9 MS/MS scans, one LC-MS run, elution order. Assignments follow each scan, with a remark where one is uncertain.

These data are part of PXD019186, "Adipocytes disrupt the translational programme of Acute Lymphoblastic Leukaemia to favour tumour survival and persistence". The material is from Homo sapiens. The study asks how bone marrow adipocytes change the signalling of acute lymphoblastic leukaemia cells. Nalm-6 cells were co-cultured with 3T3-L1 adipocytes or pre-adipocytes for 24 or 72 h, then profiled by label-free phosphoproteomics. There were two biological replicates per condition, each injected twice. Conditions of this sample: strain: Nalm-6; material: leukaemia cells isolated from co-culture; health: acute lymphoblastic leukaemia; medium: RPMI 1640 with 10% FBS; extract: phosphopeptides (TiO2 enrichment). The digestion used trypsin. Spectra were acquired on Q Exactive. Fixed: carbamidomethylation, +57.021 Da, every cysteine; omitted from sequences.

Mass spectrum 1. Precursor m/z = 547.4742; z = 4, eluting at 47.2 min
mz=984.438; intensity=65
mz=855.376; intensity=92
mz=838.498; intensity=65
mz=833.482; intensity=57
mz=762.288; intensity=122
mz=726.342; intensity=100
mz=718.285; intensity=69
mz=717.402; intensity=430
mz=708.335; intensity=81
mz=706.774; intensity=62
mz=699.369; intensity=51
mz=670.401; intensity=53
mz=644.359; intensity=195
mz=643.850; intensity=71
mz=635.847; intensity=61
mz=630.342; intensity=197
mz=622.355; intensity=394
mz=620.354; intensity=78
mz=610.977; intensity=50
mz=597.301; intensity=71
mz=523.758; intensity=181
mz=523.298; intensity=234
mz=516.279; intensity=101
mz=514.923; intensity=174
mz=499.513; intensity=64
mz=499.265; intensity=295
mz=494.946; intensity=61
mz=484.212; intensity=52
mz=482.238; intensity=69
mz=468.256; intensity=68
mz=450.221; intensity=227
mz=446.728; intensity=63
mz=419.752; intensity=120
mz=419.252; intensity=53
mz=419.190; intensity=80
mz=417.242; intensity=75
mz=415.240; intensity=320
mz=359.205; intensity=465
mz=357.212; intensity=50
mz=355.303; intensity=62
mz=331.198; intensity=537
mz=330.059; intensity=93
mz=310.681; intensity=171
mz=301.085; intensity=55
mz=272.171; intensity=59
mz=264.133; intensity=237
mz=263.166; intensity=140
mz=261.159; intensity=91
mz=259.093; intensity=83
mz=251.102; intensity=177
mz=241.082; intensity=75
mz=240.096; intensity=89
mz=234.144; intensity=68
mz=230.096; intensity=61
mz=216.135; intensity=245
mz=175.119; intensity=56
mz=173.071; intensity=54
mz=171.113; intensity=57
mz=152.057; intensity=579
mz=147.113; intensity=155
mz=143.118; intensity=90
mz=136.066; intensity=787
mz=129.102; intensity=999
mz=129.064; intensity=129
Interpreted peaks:
* 147.113 = y1
* 234.144 = y2
* 331.198 = y3
* 468.256 = y4
* 597.301 = y5
* 726.342 = y6
* 855.376 = y7
* 216.135 = b2
* 129.102 = y1-H2O
* 708.335 = y6-H2O
* 706.774 = y12-H3PO4 2+
* 419.190 = b4-NH3
Peptide call: SKYGLQDS(ph)DEEEEEHPSK (prob. 85%); or SKY(ph)GLQDSDEEEEEHPSK (prob. 10%)

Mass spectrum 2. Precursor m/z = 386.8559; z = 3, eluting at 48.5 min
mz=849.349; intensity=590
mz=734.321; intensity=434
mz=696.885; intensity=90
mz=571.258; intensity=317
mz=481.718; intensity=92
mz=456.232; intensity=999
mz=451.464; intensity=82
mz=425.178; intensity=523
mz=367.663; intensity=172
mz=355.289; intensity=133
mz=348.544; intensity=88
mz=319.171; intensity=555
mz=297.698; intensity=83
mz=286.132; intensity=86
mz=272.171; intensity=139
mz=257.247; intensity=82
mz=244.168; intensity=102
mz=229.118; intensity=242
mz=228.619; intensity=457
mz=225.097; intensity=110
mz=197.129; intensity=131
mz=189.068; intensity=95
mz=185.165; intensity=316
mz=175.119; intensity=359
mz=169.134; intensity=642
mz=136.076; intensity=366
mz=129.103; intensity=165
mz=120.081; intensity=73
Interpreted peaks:
* 175.119 = y1
* 319.171 = y3
* 456.232 = y4
* 228.619 = y4 2+
* 571.258 = y5
* 286.132 = y5 2+
* 734.321 = y6
* 367.663 = y6 2+
* 849.349 = y7
* 425.178 = y7 2+
* 481.718 = y8 2+
* 197.129 = b2
* 169.134 = a2
* 229.118 = internal LD
* 136.076 = Y immonium
Peptide call: PVLDYDHGSR (prob. 99%)

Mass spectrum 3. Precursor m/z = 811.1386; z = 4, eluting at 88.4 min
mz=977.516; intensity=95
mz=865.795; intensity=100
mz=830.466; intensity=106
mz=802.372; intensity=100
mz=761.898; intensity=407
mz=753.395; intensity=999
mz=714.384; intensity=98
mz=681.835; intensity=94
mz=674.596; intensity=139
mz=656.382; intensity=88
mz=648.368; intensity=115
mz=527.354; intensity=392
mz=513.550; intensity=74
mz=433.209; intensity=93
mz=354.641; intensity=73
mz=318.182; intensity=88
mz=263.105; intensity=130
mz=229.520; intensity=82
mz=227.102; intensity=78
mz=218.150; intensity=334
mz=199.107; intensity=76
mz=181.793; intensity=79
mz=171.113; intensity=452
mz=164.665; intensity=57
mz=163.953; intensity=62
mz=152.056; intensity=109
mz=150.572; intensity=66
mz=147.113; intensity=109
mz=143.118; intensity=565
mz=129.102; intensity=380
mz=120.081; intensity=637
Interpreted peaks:
* 147.113 = y1
* 218.150 = y2
* 527.354 = y5
* 171.113 = b2
* 318.182 = b3
* 433.209 = b4
* 830.466 = b15 2+
* 129.102 = y1-H2O
* 143.118 = a2
* 199.107 = internal PT
* 227.102 = internal PE
* 263.105 = internal FD
* 120.081 = F immonium
Peptide call: VAFDPEQKPLHGVLKT(ph)PTSS(ph)PASS(ph)PLVAK (prob. 25%); or VAFDPEQKPLHGVLKTPTS(ph)S(ph)PASS(ph)PLVAK (prob. 15%); or VAFDPEQKPLHGVLKTPTSS(ph)PAS(ph)S(ph)PLVAK (prob. 10%); or VAFDPEQKPLHGVLKT(ph)PTS(ph)SPASS(ph)PLVAK (prob. 5%)

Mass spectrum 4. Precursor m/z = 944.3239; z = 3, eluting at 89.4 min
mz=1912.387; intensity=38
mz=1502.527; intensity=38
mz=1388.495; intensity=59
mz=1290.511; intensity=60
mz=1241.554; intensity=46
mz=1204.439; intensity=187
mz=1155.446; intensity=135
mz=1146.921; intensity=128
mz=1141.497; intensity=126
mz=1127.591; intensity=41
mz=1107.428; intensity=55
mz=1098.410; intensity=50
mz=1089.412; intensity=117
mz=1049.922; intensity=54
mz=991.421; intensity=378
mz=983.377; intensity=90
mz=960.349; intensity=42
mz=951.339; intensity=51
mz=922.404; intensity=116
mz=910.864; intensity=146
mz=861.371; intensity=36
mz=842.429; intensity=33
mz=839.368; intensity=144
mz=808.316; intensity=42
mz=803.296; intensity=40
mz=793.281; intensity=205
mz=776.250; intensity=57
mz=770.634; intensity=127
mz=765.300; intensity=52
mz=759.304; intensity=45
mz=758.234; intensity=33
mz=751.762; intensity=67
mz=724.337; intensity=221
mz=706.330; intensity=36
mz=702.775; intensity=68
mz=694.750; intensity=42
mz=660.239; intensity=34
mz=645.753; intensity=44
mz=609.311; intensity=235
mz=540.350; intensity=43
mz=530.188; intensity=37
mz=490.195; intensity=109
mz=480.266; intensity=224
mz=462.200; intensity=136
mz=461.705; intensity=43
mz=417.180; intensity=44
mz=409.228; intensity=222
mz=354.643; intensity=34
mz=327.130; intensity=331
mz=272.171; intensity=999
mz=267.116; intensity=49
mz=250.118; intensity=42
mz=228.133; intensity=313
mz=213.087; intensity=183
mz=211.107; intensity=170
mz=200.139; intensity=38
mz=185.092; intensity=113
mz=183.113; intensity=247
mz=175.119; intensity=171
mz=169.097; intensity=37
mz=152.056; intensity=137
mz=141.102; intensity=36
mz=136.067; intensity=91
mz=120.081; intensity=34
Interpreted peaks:
* 175.119 = y1
* 272.171 = y2
* 409.228 = y3
* 480.266 = y4
* 609.311 = y5
* 724.337 = y6
* 839.368 = y7
* 228.133 = b2
* 706.330 = y6-H2O
* 922.404 = y8-H3PO4
* 461.705 = y8-H3PO4 2+
* 1089.412 = y9-H3PO4
* 1204.439 = y10-H3PO4
* 660.239 = y11-H3PO4 2+
* 211.107 = b2-NH3
* 200.139 = a2
* 185.092 = internal PD-CO
* 213.087 = internal PD
* 327.130 = internal NPD
* 417.180 = internal GMDL
Peptide call: INPDNY(ph)GMDLNSDDS(ph)T(ph)DDEAHPR (prob. 55%); or INPDNYGMDLNS(ph)DDS(ph)T(ph)DDEAHPR (prob. 35%); or INPDNY(ph)GMDLNS(ph)DDST(ph)DDEAHPR (prob. 5%)

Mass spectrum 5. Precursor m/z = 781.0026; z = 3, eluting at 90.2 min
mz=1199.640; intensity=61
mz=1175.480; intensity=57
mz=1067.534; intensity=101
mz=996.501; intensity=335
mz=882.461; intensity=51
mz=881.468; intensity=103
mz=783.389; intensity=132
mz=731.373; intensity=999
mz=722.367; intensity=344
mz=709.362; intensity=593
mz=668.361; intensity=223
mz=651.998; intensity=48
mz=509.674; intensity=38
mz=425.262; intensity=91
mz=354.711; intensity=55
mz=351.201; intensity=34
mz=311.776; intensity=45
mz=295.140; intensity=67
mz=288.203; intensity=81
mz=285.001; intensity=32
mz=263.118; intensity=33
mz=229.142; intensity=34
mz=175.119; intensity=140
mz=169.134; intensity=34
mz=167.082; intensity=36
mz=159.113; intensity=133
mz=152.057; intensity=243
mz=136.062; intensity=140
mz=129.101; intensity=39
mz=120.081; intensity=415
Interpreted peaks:
* 175.119 = y1
* 288.203 = y2
* 425.262 = y3
* 668.361 = y5
* 881.468 = y7
* 996.501 = y8
* 1067.534 = y9
* 159.113 = a2
* 120.081 = F immonium
Peptide call: SVS(ph)PQNSDSSGFADVNGWHLR via the M+1 peak (prob. 25%); or S(ph)VSPQNSDSSGFADVN(deam)GWHLR (prob. 20%); or S(ph)VSPQN(deam)SDSSGFADVNGWHLR (prob. 15%); or S(ph)VSPQNSDSSGFADVNGWHLR via the M+1 peak (prob. 10%)

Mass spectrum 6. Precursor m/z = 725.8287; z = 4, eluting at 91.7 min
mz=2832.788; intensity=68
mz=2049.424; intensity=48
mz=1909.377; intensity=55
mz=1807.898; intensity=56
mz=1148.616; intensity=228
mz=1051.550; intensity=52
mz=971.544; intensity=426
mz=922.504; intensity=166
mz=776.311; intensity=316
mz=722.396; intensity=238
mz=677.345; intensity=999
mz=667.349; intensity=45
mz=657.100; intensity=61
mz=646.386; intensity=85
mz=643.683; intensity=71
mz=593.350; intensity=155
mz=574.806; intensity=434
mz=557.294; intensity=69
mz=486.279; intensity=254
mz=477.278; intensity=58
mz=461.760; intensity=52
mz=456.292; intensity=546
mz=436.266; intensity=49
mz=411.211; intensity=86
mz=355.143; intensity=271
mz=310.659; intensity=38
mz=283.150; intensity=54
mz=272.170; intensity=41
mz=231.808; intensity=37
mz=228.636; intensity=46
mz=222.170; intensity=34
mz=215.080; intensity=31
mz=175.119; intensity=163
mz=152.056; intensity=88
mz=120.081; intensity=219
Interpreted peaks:
* 175.119 = y1
* 456.292 = y4
* 593.350 = y5
* 722.396 = y6
* 922.504 = y8
* 461.760 = y8 2+
* 1051.550 = y9
* 1148.616 = y10
* 574.806 = y10 2+
* 283.150 = b3-H3PO4
* 411.211 = b4-H3PO4
* 776.311 = b7-H3PO4
* 120.081 = F immonium
Peptide call: RGS(ph)QPST(ph)PRLS(ph)PTFPESIEHPLAR (prob. 55%); or RGS(ph)QPS(ph)TPRLS(ph)PTFPESIEHPLAR (prob. 15%); or RGS(ph)QPST(ph)PRLSPT(ph)FPESIEHPLAR (prob. 5%)

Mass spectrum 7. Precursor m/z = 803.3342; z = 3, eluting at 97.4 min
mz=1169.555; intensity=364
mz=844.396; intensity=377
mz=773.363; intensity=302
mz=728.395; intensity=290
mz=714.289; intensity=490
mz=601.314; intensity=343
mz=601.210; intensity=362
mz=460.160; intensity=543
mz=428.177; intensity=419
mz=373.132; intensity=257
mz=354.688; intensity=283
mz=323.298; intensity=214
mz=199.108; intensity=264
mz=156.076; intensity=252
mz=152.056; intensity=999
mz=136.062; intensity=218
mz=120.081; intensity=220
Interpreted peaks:
* 156.076 = y1
* 373.132 = y3
* 460.160 = y4
* 773.363 = y7
* 844.396 = y8
* 1169.555 = y11
* 601.210 = b6-H3PO4
* 714.289 = b7-H3PO4
* 428.177 = internal PSQD
Peptide call: S(ph)CDGQALPSQDPEVALSLSCGH (prob. 90%)

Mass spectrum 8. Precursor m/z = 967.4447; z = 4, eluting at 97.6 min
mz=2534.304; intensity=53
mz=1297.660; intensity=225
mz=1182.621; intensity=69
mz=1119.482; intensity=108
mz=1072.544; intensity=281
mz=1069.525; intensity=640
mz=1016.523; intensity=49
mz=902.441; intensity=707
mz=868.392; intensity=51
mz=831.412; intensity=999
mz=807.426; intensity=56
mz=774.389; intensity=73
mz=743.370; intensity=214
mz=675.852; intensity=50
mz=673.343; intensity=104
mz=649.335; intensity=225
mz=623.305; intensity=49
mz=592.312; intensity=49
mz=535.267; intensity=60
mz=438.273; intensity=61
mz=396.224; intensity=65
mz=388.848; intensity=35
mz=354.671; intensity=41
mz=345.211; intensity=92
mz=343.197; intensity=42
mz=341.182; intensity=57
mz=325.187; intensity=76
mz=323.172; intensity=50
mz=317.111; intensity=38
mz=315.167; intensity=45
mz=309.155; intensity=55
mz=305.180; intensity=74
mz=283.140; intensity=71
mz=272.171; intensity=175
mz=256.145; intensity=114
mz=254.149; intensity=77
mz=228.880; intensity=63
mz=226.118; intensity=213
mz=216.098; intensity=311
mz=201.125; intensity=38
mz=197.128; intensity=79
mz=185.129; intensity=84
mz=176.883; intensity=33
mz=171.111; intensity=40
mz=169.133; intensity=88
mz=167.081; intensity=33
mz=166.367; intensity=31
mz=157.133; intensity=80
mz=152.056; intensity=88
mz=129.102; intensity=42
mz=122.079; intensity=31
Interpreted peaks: no assignments
Peptide call: no peptide assigned

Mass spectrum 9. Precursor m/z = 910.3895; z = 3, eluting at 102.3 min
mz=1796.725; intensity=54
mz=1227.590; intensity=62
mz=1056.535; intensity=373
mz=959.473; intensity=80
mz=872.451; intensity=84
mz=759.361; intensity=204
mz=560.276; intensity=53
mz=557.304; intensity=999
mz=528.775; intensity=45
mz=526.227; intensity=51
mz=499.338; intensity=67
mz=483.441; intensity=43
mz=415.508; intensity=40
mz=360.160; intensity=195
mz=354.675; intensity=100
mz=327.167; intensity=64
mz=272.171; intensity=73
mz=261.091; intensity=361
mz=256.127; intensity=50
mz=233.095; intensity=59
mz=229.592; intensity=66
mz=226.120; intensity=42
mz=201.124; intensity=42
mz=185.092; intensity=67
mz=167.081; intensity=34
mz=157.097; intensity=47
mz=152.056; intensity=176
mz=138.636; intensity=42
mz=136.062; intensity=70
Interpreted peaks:
* 272.171 = y2
* 557.304 = y5
* 759.361 = y7
* 872.451 = y8
* 959.473 = y9
* 1056.535 = y10
* 528.775 = y10 2+
* 1227.590 = y12
* 261.091 = b2
* 360.160 = b3
* 560.276 = b5
* 233.095 = a2
* 157.097 = internal SP-CO
* 167.081 = internal SP-H2O
* 185.092 = internal SP
* 201.124 = internal LS
Peptide call: MEVLSPAS(ph)PGGLS(ph)DGNPSLSDPSTPR via the M+1 peak (prob. 60%); or MEVLS(ph)PAS(ph)PGGLSDGNPSLSDPSTPR via the M+1 peak (prob. 20%); or MEVLS(ph)PASPGGLS(ph)DGNPSLSDPSTPR via the M+1 peak (prob. 5%)